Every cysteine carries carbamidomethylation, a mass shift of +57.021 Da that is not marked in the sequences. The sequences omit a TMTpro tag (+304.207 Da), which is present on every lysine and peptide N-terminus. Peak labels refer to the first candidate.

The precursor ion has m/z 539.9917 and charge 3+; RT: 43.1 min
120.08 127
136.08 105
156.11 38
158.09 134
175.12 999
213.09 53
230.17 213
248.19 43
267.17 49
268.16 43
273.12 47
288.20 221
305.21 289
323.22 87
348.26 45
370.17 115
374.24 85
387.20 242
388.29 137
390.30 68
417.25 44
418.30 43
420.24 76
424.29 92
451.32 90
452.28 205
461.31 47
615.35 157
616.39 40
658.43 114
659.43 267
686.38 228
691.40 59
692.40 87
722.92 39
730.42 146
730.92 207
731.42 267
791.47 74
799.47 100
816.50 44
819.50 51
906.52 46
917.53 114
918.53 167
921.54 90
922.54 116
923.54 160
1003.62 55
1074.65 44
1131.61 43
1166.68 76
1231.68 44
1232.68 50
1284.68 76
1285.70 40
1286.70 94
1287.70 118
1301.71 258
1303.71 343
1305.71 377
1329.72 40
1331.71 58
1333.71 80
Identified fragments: 120.08 [imm F]; 136.08 [imm Y]; 158.09 [y1-17]; 175.12 [y1]; 273.12 [y2-17]; 305.21 [whole tag]; 370.17 [y3-17]; 387.20 [y3]; 424.29 [a1]; 452.28 [b1]; 615.35 [b2]; 616.39 [b5^2]; 686.38 [b3]; 799.47 [b4]; 819.50 [y4]; 1003.62 [y6]; 1166.68 [y7]
Call: FYALKPDR (very high)
Modifications: only the fixed ones; Theoretical neutral mass: 1616.9536 Da; Error: -0.2 ppm; Intensity explained: 38%; Cleavages seen: 6 of 7; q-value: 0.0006

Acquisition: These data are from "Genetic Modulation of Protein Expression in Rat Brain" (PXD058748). The sample originates from Rattus norvegicus. Recorded for this sample: material: whole brain. Protein digestion was performed with trypsin. Fragmentation was carried out by HCD, with Orbitrap Fusion as the instrument.